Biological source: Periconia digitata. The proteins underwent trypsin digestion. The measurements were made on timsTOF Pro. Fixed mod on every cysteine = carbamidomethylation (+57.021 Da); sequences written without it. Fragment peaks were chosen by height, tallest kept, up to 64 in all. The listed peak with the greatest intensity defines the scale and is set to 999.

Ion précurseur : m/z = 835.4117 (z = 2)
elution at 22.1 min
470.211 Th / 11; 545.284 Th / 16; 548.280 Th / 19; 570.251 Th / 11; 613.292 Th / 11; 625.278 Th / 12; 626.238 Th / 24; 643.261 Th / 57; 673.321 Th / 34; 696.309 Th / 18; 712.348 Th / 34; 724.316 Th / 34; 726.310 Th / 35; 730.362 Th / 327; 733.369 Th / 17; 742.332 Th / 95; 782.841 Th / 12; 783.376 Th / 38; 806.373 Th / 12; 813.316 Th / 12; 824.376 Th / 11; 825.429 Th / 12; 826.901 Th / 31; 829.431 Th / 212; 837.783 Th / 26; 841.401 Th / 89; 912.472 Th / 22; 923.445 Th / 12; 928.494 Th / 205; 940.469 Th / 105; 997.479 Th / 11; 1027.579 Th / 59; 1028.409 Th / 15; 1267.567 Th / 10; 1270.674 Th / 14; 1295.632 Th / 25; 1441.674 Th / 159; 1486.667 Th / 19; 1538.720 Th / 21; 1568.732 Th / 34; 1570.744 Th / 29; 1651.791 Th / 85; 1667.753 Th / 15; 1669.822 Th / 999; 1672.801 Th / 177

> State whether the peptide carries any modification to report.
None to report.

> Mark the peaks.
{"y4": 545.28, "y6 +GQ": 730.36, "y7 +V": 829.43, "y8 +V": 928.49, "y9 +V": 1027.58, "y14": 1570.74, "b6": 643.26, "b7 +V": 742.33, "b8 +V": 841.40, "b9 +V": 940.47, "b10 +G": 997.48, "b13 +QCR": 1441.67, "b14 +P": 1538.72, "b6-NH3": 626.24, "b7-H2O": 724.32, "b8-NH3": 824.38, "b9-NH3": 923.45, "b12-H2O": 1267.57, "b13-H2O 2+": 712.35, "a9": 912.47, "prec-NH3 2+": 826.90, "prec": 1669.82}

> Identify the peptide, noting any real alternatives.
VENGDQVVVGQCRPL
Confidence in the match: confident

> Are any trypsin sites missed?
None were missed.